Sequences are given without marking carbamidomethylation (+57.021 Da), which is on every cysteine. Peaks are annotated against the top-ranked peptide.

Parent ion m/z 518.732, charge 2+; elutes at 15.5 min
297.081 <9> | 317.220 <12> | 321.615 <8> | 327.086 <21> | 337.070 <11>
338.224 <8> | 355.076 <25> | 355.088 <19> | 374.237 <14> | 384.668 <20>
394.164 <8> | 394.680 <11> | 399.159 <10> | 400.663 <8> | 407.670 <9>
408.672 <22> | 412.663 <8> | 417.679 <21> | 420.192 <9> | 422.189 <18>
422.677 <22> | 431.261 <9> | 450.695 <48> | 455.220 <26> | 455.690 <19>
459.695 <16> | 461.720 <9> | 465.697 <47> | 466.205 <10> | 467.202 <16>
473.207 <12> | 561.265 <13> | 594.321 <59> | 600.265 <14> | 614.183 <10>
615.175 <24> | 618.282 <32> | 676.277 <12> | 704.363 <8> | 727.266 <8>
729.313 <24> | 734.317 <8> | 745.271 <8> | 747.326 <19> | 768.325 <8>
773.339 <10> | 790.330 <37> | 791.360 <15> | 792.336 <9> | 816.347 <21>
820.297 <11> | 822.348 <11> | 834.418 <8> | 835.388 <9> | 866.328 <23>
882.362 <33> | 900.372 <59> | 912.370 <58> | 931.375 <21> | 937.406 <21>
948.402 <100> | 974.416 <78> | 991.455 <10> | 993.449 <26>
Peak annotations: 561.265 y5, 676.277 y6, 790.330 y8, 937.406 y9
Peptide: VFGGDEADAR, 0.90
Modified residues: none
Monoisotopic mass: 1035.4621 Da
Intensity explained: 6%
Bond coverage: 4 of 9
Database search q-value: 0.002
Protein match: 2-polyprenylphenol 6-hydroxylase accessory protein ubiB (CCNA_03421, A0A0H3CD82)
Neutral mass: 1035.449 Da

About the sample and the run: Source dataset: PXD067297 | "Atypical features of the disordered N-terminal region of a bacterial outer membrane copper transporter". Sample from Caulobacter vibrioides NA1000. Sample conditions: strain: NA1000; medium: PYE. For digestion, trypsin was used. MS used: timsTOF Pro.